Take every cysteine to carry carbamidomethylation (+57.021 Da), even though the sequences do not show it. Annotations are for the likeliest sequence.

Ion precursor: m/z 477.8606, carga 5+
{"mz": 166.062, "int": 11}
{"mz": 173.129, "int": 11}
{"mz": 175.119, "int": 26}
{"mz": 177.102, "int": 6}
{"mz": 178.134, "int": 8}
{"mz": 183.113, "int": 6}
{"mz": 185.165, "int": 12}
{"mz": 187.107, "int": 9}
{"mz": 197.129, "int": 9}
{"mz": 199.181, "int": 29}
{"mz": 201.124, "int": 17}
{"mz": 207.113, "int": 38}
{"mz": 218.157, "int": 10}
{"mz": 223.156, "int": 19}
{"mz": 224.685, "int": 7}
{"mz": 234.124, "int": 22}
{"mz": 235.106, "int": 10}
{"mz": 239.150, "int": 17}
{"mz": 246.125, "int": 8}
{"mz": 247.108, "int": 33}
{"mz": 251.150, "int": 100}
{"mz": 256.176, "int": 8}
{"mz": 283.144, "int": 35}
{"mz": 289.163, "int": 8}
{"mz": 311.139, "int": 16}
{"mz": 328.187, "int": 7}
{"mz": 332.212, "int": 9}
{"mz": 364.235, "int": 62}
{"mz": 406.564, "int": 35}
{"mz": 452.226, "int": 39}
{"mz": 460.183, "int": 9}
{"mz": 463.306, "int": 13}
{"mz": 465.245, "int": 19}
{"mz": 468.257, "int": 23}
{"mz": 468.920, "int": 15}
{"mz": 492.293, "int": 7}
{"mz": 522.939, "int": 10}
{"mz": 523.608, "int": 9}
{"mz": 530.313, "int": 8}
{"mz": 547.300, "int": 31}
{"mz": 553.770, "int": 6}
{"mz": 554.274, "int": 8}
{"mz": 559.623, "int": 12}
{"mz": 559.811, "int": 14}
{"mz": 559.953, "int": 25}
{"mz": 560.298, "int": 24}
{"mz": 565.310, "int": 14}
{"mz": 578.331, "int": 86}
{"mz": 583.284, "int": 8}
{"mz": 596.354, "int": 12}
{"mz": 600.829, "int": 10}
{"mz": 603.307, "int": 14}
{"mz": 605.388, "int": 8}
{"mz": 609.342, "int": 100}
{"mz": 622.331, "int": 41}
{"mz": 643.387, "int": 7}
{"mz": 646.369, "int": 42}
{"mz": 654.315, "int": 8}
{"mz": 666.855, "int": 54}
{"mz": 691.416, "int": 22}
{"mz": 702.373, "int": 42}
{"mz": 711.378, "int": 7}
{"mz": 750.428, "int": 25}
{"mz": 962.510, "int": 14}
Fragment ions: y1 +R (175.119), y2 +N (289.163), y3 +Y (452.226), y4 +L (565.310), y5 +G (622.331), y6 +K (750.428), y8 +PD (962.510), y9++ +R (559.811), y10++ +V (609.342), y10+++ (406.564), y11++ +D (666.855), y12++ +A (702.373), y13+++ +Y (522.939), b2 +LH (251.150), b3 +L (364.235), b4 +V (463.306), b5 +D (578.331), b6 +L (691.416), y4-H2O (547.300), y10-NH3++ (600.829), a2 (223.156), int VR (256.176), int LVD (328.187), int HLVD (465.245), int DVRP (468.257)
Leading candidate: LHLVDLQYADVRPDKGLYNR
Certainty: firm
Mods: none | Formula: C107H169N31O31 | Mass error: +2.7 ppm | Organism: Streptomyces peucetius

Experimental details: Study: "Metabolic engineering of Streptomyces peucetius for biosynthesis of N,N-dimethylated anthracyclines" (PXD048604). Taxon: Streptomyces peucetius subsp. caesius. The peptides come from proteins digested with trypsin. The instrument was Q Exactive HF, and the fragmentation method was HCD.